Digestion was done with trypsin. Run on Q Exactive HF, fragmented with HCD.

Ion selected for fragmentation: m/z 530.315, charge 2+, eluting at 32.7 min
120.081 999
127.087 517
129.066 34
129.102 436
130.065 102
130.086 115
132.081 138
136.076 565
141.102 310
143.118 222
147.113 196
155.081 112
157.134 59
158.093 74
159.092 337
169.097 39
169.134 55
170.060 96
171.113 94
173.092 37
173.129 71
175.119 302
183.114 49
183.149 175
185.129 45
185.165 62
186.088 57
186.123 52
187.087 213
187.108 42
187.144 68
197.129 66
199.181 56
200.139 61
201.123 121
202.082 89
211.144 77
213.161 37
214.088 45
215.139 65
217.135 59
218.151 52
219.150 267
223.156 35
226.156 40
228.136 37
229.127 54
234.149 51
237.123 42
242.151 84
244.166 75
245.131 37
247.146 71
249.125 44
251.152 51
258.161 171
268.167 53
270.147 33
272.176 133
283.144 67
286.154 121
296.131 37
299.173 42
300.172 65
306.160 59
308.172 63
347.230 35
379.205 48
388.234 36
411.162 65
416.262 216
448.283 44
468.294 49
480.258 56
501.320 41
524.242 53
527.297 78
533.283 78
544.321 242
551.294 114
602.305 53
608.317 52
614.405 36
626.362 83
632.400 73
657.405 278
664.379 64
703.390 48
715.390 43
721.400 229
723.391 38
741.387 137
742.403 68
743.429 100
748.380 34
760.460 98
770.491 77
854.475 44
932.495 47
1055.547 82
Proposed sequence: LWQALTLSK
Probability: 0.90
Lower-ranked matches: none
Modified residues: none
Formula: C50H82N12O13
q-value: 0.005
Residues the ladder does not order: L1-W2, A4-L5
Ion assignments: y1-18 (129.10), y1-17 (130.09), y1 (147.11), immonium W (159.09), y2 (234.15), a2 (272.18), b2 (300.17), y3 (347.23), y4 (448.28), y6 (632.40), y7-17 (743.43), y7 (760.46)
Probable co-eluting peptide: VWFVSNIDGTHIAK/3 at m/z 529.62, with y2 (218.15), b2 (286.15), y4 (468.29), y6 (626.36), y7 (741.39), y8 (854.48), y10 (1055.55)